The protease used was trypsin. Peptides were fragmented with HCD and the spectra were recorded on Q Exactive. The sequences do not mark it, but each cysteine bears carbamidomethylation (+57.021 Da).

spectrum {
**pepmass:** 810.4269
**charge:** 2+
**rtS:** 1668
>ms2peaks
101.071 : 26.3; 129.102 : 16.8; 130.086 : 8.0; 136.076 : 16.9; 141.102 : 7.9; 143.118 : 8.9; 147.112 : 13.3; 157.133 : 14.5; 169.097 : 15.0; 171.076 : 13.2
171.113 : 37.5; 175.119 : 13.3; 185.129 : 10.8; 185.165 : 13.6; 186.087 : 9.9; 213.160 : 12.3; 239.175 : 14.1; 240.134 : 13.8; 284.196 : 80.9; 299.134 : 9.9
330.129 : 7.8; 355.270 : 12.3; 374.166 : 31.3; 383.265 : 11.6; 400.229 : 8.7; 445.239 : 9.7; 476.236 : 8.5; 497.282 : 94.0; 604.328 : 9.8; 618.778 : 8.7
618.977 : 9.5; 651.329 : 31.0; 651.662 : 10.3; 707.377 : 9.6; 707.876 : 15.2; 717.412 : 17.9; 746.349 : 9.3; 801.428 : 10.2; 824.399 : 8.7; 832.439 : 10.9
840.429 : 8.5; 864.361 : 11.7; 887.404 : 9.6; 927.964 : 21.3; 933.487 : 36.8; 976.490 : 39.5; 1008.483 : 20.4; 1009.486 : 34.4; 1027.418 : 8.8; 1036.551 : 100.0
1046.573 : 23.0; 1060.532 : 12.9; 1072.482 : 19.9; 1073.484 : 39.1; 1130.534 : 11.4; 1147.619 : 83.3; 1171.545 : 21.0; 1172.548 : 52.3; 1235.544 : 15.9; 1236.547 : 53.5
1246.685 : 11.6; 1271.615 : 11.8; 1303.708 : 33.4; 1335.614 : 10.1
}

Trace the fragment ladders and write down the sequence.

The neutral mass of the precursor (m/z 810.4269, 2+) is 1618.839 Da.

Reading from the C-terminal end, the y series starts at water plus a proton (19.018):
y1 147.112: +128.094 = K
y ion 476.236: +329.124 = residues left unassigned
y ion 604.328: +128.092 = K
y ion 717.412: +113.084 = L/I
y ion 832.439: +115.027 = D
y ion 933.487: +101.048 = T
y ion 1046.573: +113.086 = L/I
y ion 1147.619: +101.046 = T
y ion 1246.685: +99.066 = V
y ion 1303.708: +57.023 = G
Last y ion to whole peptide (MH+): 316.14 = a gap that could be C(+57.02) + R

These singly charged ions give only part of the sequence: <gap 316.14>GVTLTDLK<gap 329.124>K. Leu and Ile weigh the same, so both are written L.

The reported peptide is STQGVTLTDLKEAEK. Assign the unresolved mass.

316.14: STQ, 316.138 by calculation
329.124: EAE, 329.122 by calculation
The whole peptide comes to 1618.841 Da, against 1618.839 measured.

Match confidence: 99%
Fragment annotation: y10 1147.62 | y8 933.49 | y12 1303.71 | b4 374.17 | Imm-Q 101.07 | y9 1046.57 | y6 717.41 | y1-H2O 129.10 | y13-NH3^2 707.88 | y1 147.11 | b2-H2O 171.08 | y11 1246.69 | y7 832.44 | p-H2O^2 801.43 | b3-H2O 299.13 | y5 604.33 | y13-H2O^2 707.38 | y4 476.24 | y1-NH3 130.09 | internal-EAE 330.13
Another precursor seems to contribute: VALVYGQM[Oxidation]NEPPGAR [z=2] - b2 171.11 | y1 175.12 | b3 284.20 | b4 383.27 | y4 400.23 | y5 497.28 | y8 887.40 | y10 1072.48 | y11 1235.54